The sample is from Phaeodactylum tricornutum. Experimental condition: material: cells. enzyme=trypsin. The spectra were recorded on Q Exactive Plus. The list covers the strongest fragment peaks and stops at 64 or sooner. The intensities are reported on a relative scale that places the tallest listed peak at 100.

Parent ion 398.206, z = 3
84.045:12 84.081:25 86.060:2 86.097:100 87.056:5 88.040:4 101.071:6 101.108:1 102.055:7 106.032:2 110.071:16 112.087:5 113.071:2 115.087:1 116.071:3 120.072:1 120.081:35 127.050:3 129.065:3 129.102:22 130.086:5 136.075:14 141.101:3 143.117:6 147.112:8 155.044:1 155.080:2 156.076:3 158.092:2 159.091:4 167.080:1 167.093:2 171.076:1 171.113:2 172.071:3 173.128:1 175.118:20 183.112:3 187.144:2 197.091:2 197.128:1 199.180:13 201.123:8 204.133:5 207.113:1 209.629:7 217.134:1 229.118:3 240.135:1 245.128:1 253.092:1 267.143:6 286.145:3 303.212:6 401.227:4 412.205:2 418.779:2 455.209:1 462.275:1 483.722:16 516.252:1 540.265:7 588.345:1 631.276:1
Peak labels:
- y1, 175.118
- y3^2+, 209.629
- y4^2+, 267.143
- y7^2+, 455.209
- y8^2+, 483.722
- y9^2+, 540.265
- y1-NH3, 158.092
- y3-NH3, 401.227
- y4-NH3, 516.252
- y5-NH3, 631.276
- a2, 199.180
- LG-CO internal, 143.117
- LG internal, 171.113
- GN internal, 172.071
- immonium L/I, 86.097
- immonium N, 87.056
- immonium D, 88.040
- immonium R-NH3, 112.087
- immonium F, 120.081
Call: LLGNFDDSRR
Chance of being right: 0.99
Not ruled out: none close
Chemical formula: C50H81N17O17
Calculated mass: 1191.5996 Da
Share of listed intensity explained: 55%
Backbone bonds with an ion: 6 of 9
Source protein: Kinesin light chain (PTTT1_LOCUS17804, A0A8J9T1D7)
Position in protein: 178-187
Neutral mass: 1191.596 Da
Order not fixed by the main ion series: N4-D6, S8-R9